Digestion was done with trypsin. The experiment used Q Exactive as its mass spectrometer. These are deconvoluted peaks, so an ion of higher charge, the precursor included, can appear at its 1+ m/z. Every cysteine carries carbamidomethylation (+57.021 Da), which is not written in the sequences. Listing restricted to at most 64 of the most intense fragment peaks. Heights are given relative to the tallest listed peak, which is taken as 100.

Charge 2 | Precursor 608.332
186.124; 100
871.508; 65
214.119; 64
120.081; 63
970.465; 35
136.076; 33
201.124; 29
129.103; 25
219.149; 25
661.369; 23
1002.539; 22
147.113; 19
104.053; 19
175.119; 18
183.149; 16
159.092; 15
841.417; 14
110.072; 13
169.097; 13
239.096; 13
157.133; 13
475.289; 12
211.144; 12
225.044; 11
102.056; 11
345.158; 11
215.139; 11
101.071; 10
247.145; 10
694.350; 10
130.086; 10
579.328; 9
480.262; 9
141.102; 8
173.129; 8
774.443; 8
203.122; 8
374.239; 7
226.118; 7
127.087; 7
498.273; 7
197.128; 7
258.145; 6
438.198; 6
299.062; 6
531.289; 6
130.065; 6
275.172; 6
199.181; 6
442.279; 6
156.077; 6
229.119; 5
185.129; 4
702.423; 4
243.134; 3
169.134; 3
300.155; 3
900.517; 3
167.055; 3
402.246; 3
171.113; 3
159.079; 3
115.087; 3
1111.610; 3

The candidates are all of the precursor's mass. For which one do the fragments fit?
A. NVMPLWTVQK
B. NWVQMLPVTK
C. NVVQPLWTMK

Option A: NVMPLWTVQK.

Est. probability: 99%
Peaks accounted for: a2 = 186.124, y7 = 871.508, b2 = 214.119, int TV = 201.124, y1-H2O = 129.103, y5 = 661.369, y8 = 1002.539, y1 = 147.113, imm. M = 104.053, int PL-CO = 183.149, imm. W = 159.092, y4 = 475.289, int PL = 211.144, b3 = 345.158, imm. Q = 101.071, y1-NH3 = 130.086, int TV-CO = 173.129, y6 = 774.443, y3 = 374.239, int PLWT = 498.273, y2-NH3 = 258.145, y2 = 275.172